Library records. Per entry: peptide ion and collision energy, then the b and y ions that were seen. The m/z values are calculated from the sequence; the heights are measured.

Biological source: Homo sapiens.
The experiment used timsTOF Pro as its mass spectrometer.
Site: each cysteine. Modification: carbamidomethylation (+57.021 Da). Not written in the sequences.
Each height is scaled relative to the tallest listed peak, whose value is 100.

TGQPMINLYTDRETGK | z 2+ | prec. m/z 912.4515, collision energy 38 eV
<p m="305.182" h="37"/> (y3)
<p m="434.225" h="14"/> (y4)
<p m="590.326" h="49"/> (y5)
<p m="628.312" h="100"/> (b6)
<p m="806.400" h="86"/> (y7)
<p m="855.439" h="28"/> (b8)
<p m="969.464" h="80"/> (y8)
<p m="1196.591" h="48"/> (y10)
<p m="1537.768" h="31"/> (y13)

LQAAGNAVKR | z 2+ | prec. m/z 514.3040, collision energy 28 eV
<p m="242.150" h="51"/> (b2)
<p m="313.187" h="47"/> (b3)
<p m="384.224" h="17"/> (b4)
<p m="402.282" h="44"/> (y3)
<p m="473.319" h="15"/> (y4)
<p m="587.362" h="35"/> (y5)
<p m="644.384" h="41"/> (y6)
<p m="715.421" h="72"/> (y7)
<p m="786.458" h="100"/> (y8)

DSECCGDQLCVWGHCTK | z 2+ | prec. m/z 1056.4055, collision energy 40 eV
<p m="492.139" h="54"/> (b4)
<p m="545.250" h="12"/> (y4)
<p m="602.271" h="74"/> (y5)
<p m="788.351" h="62"/> (y6)
<p m="887.419" h="55"/> (y7)
<p m="1065.361" h="26"/> (b9)
<p m="1288.593" h="64"/> (y10)
<p m="1324.460" h="100"/> (b11)

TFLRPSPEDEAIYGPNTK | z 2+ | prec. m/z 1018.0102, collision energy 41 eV
<p m="459.256" h="70"/> (y4)
<p m="516.278" h="100"/> (y5)
<p m="518.309" h="57"/> (b4)
<p m="679.341" h="100"/> (y6)
<p m="992.505" h="21"/> (y9)
<p m="1107.532" h="18"/> (y10)
<p m="1172.558" h="43"/> (b10)
<p m="1519.743" h="34"/> (b13)

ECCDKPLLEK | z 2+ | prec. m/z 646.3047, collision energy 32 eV
<p m="502.324" h="39"/> (y4)
<p m="599.376" h="69"/> (y5)
<p m="693.233" h="88"/> (b5)
<p m="727.471" h="62"/> (y6)
<p m="842.498" h="50"/> (y7)
<p m="903.370" h="14"/> (b7)
<p m="1002.529" h="100"/> (y8)
<p m="1016.454" h="53"/> (b8)

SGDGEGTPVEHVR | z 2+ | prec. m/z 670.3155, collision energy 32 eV
<p m="260.088" h="56"/> (b3)
<p m="411.246" h="58"/> (y3)
<p m="446.152" h="79"/> (b5)
<p m="540.289" h="100"/> (y4)
<p m="604.221" h="60"/> (b7)
<p m="701.274" h="14"/> (b8)
<p m="736.410" h="66"/> (y6)
<p m="837.458" h="27"/> (y7)
<p m="894.479" h="71"/> (y8)
<p m="1023.522" h="33"/> (y9)
<p m="1080.543" h="34"/> (y10)
<p m="1165.512" h="38"/> (b12)

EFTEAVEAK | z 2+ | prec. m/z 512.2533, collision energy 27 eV
<p m="277.118" h="58"/> (b2)
<p m="347.193" h="39"/> (y3)
<p m="446.261" h="47"/> (y4)
<p m="517.298" h="100"/> (y5)
<p m="646.341" h="21"/> (y6)
<p m="747.388" h="55"/> (y7)

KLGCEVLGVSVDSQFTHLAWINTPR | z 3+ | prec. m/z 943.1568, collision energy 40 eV
<p m="373.219" h="23"/> (y3)
<p m="487.262" h="48"/> (y4)
<p m="600.346" h="10"/> (y5)
<p m="687.349" h="80"/> (b6)
<p m="785.910" h="43"/> (y13 2+)
<p m="786.426" h="67"/> (y6)
<p m="800.433" h="51"/> (b7)
<p m="843.423" h="61"/> (y14 2+)
<p m="857.455" h="62"/> (b8)
<p m="857.463" h="48"/> (y7)
<p m="929.462" h="53"/> (b17 2+)
<p m="936.474" h="100"/> (y16 2+)
<p m="956.523" h="23"/> (b9)
<p m="970.547" h="44"/> (y8)
<p m="986.004" h="31"/> (b18 2+)
<p m="986.008" h="66"/> (y17 2+)
<p m="1014.518" h="10"/> (y18 2+)
<p m="1021.522" h="49"/> (b19 2+)
<p m="1043.555" h="21"/> (b10)
<p m="1071.061" h="24"/> (y19 2+)
<p m="1107.606" h="11"/> (y9)
<p m="1114.562" h="14"/> (b20 2+)
<p m="1120.595" h="31"/> (y20 2+)
<p m="1142.624" h="15"/> (b11)
<p m="1171.104" h="64"/> (b21 2+)
<p m="1185.116" h="45"/> (y21 2+)
<p m="1208.653" h="63"/> (y10)
<p m="1228.126" h="76"/> (b22 2+)
<p m="1257.651" h="41"/> (b12)
<p m="1293.642" h="36"/> (y23 2+)
<p m="1350.184" h="74"/> (y24 2+)
<p m="1355.722" h="37"/> (y11)

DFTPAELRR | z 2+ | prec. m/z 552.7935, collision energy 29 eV
<p m="263.103" h="73"/> (b2)
<p m="444.304" h="56"/> (y3)
<p m="644.384" h="25"/> (y5)
<p m="741.437" h="59"/> (y6)
<p m="842.484" h="90"/> (y7)
<p m="930.468" h="100"/> (b8)

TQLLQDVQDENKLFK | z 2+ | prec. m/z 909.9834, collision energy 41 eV
<p m="230.114" h="53"/> (b2)
<p m="294.181" h="55"/> (y2)
<p m="343.198" h="100"/> (b3)
<p m="407.265" h="14"/> (y3)
<p m="456.282" h="55"/> (b4)
<p m="584.340" h="77"/> (b5)
<p m="699.367" h="53"/> (b6)
<p m="778.446" h="35"/> (y6)
<p m="893.473" h="17"/> (y7)
<p m="1021.531" h="65"/> (y8)
<p m="1041.521" h="83"/> (b9)
<p m="1120.600" h="91"/> (y9)
<p m="1235.627" h="30"/> (y10)
<p m="1363.685" h="48"/> (y11)
<p m="1476.769" h="30"/> (y12)
<p m="1589.853" h="79"/> (y13)
<p m="1672.854" h="55"/> (b14)

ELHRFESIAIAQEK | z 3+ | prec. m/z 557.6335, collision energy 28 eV
<p m="276.155" h="35"/> (y2)
<p m="342.185" h="70"/> (b5 2+)
<p m="430.248" h="54"/> (y8 2+)
<p m="450.222" h="70"/> (b7 2+)
<p m="475.251" h="43"/> (y4)
<p m="506.764" h="100"/> (b8 2+)
<p m="588.335" h="24"/> (y5)
<p m="646.354" h="10"/> (y11 2+)
<p m="659.372" h="52"/> (y6)
<p m="714.883" h="78"/> (y12 2+)
<p m="762.894" h="20"/> (b13 2+)
<p m="772.456" h="10"/> (y7)
<p m="812.405" h="9"/> (b6)
<p m="859.488" h="11"/> (y8)
<p m="899.437" h="9"/> (b7)
<p m="1267.679" h="49"/> (b11)

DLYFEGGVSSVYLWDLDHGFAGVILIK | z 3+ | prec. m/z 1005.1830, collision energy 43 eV
<p m="260.197" h="72"/> (y2)
<p m="373.281" h="10"/> (y3)
<p m="392.182" h="100"/> (b3)
<p m="486.365" h="38"/> (y4)
<p m="539.250" h="54"/> (b4)
<p m="642.455" h="33"/> (y6)
<p m="668.293" h="29"/> (b5)
<p m="725.314" h="10"/> (b6)
<p m="782.336" h="23"/> (b7)
<p m="881.404" h="23"/> (b8)
<p m="917.582" h="9"/> (y9)
<p m="1023.557" h="51"/> (y18 2+)
<p m="1054.641" h="34"/> (y10)
<p m="1067.073" h="34"/> (y19 2+)
<p m="1116.607" h="58"/> (y20 2+)
<p m="1145.118" h="39"/> (y21 2+)
<p m="1173.628" h="72"/> (y22 2+)
<p m="1238.150" h="41"/> (y23 2+)
<p m="1311.684" h="58"/> (y24 2+)
<p m="1393.215" h="39"/> (y25 2+)
<p m="1397.779" h="19"/> (y13)
<p m="1583.858" h="21"/> (y14)